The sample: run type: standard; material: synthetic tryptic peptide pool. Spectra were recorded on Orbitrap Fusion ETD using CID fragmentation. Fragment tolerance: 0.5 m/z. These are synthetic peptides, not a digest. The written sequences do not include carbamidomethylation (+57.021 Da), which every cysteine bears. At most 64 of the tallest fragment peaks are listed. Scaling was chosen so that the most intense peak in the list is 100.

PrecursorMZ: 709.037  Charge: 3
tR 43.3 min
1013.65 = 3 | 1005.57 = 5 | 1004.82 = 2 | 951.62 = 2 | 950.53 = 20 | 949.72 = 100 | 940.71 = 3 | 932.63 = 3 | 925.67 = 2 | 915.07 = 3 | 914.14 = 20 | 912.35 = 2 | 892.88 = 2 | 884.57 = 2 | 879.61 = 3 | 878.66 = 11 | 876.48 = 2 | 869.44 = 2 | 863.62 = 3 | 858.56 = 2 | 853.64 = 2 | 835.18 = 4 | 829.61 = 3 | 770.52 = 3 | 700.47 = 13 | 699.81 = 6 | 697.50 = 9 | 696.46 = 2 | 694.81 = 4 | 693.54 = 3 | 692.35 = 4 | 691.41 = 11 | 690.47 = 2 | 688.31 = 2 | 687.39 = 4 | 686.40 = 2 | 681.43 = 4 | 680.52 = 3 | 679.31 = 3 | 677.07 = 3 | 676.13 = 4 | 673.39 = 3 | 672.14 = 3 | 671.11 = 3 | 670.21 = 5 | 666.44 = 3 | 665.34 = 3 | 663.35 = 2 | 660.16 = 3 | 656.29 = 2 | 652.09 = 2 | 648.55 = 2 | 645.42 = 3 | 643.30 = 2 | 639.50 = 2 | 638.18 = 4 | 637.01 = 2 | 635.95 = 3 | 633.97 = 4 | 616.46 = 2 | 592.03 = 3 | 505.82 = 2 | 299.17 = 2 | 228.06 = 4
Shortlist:
1) VQAASEMLLTAVQEHGAKLE - confident, 99%
Modifications: none
Chemical formula: C91H153N25O31S
Calculated monoisotopic mass: 2124.0885 Da
Backbone bonds with an ion: 3 of 19
Termini: one end was not made by the enzyme
Residues whose order the peaks leave open: V1-Q2, S5-E20
Peak annotations: 228.06 is b2, 299.17 is b3, 700.47 is b7-NH3, 878.66 is y16++, 914.14 is y17++, 949.72 is y18++